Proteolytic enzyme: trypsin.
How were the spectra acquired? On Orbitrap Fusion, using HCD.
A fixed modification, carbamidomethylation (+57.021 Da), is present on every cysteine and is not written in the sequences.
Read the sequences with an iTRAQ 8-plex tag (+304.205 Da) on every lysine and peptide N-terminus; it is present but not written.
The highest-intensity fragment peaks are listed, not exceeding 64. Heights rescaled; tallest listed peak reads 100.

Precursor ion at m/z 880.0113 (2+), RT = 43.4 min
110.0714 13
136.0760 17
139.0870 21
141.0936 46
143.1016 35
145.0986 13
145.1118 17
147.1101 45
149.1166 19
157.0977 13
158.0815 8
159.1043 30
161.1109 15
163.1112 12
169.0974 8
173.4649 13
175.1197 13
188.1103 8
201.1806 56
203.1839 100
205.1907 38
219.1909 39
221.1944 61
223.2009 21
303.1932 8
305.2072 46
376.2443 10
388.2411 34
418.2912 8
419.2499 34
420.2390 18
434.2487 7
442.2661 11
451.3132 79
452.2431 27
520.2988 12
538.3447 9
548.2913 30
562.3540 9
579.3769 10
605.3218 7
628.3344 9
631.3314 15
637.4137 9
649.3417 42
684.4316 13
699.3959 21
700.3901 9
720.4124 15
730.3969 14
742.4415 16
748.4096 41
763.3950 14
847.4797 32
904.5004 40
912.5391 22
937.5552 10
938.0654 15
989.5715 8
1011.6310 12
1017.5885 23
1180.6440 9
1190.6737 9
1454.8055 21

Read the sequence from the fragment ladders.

Given a precursor m/z of 880.0113 and a charge of 2+, the neutral mass equals 1758.008 Da.

We read the y series from the C-terminus, starting from water plus a proton (19.018):
y1 451.3132: +432.2954 = K(+304.21)
y2 579.3769: +128.0637 = Q
y3 742.4415: +163.0646 = Y
y5 912.5391: +170.0976 = possibly A + V, or G + L/I
The whole peptide (MH+) lies 846.48 above the last y ion, matching an unread stretch

b series (read from the N-terminus; start 1.007, a proton):
b1 419.2499: +418.2426 = N with the terminal +304.21
b2 548.2913: +129.0414 = E
b3 649.3417: +101.0504 = T
b4 748.4096: +99.0679 = V
b5 847.4797: +99.0701 = V
b6 904.5004: +57.0207 = G
b7 1017.5885: +113.0881 = L/I
b8 1180.6440: +163.0555 = Y
From the last b ion up to MH+ less water: 560.36 = possibly K(+304.21) + Q

Matched to NETVVGLYQK, 1758.014 Da calc. Caveat: nothing in these steps tells L from I.

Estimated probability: 99%
Fragment matches: [(136.0760, "imm. Y"), (419.2499, "b1"), (451.3132, "y1"), (520.2988, "a2"), (548.2913, "b2"), (562.3540, "y2-NH3"), (579.3769, "y2"), (631.3314, "b3-H2O"), (649.3417, "b3"), (720.4124, "a4"), (730.3969, "b4-H2O"), (742.4415, "y3"), (748.4096, "b4"), (847.4797, "b5"), (904.5004, "b6"), (912.5391, "y5"), (1011.6310, "y6"), (1017.5885, "b7"), (1180.6440, "b8")]